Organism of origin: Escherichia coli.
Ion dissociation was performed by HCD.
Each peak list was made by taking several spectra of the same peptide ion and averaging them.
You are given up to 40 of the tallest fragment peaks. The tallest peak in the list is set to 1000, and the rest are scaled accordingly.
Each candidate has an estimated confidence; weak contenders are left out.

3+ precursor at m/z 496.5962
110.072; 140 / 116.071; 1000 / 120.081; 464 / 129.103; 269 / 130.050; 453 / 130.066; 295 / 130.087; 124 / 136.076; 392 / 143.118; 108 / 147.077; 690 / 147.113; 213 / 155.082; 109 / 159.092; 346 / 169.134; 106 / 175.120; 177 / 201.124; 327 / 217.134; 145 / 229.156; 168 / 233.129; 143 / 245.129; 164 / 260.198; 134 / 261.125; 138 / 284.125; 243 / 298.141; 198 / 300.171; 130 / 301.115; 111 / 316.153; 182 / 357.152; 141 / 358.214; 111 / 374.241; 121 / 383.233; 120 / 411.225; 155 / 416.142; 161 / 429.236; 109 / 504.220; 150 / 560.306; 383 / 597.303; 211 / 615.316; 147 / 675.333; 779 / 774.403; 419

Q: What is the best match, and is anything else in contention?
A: ESVIWVVDGENIK, 99%

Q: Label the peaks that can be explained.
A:
129.103  y1-H2O
130.087  y1-NH3
147.113  y1
159.092  immonium W
260.198  y2
298.141  b3-H2O
301.115  internal GEN
316.153  b3
374.241  y3
411.225  b4-H2O
416.142  internal DGEN
429.236  b4
560.306  y5
597.303  b5-H2O
615.316  b5
675.333  y6
774.403  y7